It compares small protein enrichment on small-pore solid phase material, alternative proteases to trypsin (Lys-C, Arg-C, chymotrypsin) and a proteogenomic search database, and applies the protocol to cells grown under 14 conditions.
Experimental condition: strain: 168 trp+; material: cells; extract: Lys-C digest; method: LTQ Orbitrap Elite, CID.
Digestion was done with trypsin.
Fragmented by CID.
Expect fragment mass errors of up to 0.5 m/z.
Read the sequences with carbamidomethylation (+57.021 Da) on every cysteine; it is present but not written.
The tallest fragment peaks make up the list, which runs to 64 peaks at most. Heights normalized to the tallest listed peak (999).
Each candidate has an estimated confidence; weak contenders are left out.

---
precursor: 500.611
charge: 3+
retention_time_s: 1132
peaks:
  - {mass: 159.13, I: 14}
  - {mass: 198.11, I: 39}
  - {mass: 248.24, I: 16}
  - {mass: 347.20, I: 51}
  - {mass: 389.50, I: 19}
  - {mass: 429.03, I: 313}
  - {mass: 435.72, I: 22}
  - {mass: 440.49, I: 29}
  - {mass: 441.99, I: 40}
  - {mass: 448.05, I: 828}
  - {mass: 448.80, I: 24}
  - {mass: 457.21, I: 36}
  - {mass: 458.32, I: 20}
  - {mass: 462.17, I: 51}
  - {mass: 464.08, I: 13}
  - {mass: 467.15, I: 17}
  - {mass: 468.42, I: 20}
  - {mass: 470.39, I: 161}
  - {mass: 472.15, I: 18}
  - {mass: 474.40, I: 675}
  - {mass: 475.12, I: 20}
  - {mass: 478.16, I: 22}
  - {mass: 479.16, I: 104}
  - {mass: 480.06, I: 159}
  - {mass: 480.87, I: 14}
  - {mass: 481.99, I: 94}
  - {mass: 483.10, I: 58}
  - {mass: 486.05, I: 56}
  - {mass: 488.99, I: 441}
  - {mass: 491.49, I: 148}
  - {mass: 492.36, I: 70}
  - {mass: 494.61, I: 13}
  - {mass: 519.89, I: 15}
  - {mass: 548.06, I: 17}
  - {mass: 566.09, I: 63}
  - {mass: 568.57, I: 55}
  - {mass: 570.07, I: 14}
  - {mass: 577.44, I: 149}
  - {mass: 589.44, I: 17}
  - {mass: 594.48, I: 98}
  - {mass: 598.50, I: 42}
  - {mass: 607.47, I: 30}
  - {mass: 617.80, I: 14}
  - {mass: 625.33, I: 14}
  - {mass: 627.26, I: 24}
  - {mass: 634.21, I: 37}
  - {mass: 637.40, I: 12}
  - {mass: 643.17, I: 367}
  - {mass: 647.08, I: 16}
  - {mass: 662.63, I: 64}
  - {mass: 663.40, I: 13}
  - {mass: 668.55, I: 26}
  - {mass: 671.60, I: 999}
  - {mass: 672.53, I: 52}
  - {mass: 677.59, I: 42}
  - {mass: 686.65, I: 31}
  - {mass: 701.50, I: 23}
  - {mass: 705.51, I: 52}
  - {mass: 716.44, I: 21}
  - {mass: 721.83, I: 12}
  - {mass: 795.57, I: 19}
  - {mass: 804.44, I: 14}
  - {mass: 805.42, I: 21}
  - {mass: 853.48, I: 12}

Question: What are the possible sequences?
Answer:
1. GTGPGGRIVKDDVTK	99%

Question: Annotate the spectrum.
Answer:
- y3, 347.20
- y6, 705.51
- y10(2+), 566.09
- y11(2+), 594.48
- y12(2+), 643.17
- y12(3+), 429.03
- y13(2+), 671.60
- y13(3+), 448.05
- y14(3+), 481.99
- b14(2+), 677.59
- b3-18, 198.11
- y5 or b12(2+), 577.44

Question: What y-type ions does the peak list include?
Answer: y3, y6, y10, y11, y12, y13 and y14.

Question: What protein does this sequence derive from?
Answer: Dihydrolipoyllysine-residue acetyltransferase component of acetoin cleaving system (acoC, O31550), residues 139 to 153.

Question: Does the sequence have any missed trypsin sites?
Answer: No cut occurred after R7 and K10, so the count is 2.